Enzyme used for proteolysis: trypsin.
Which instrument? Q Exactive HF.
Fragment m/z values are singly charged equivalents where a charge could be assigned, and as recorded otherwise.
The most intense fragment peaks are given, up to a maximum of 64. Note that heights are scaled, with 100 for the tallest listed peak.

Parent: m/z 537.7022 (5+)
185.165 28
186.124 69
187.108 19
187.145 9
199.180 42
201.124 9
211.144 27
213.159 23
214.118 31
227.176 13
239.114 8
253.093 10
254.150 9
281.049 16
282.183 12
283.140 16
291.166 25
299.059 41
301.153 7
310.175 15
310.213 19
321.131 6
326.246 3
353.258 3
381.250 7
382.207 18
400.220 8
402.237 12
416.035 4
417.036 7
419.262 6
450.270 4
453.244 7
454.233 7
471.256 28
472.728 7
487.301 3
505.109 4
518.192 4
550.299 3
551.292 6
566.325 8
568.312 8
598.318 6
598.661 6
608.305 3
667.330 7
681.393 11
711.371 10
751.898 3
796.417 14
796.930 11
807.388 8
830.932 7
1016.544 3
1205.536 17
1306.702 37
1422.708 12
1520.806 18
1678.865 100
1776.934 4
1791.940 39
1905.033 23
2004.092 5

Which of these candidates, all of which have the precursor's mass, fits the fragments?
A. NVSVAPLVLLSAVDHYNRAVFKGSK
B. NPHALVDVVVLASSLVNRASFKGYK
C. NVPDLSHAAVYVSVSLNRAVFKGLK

Option A. Matched b and y fragment ions: 17 for A, 1 for B and 1 for C.

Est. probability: 0.99
Peak labels: {"1678.865": "y15", "186.124": "a2", "199.180": "LL-CO internal", "1791.940": "y16", "1306.702": "y11", "214.118": "b2", "471.256": "b5", "185.165": "LV-CO internal", "211.144": "PL internal", "291.166": "y3", "213.159": "LV internal", "1905.033": "y17", "187.108": "VS internal", "310.213": "PLV internal", "382.207": "b4-H2O", "1520.806": "y13", "283.140": "b3-H2O", "796.417": "y14(2+)", "227.176": "LL internal", "402.237": "y4-NH3", "282.183": "APL internal", "681.393": "b7", "711.371": "y12(2+)", "253.093": "DH internal", "201.124": "LS internal", "566.325": "y5", "400.220": "b4", "568.312": "b6", "381.250": "VAPL internal", "454.233": "b5-NH3", "453.244": "b5-H2O", "301.153": "b3", "830.932": "y15-H2O(2+)", "419.262": "y4", "2004.092": "y18", "326.246": "LVL internal", "550.299": "b6-H2O", "751.898": "y13-H2O(2+)"}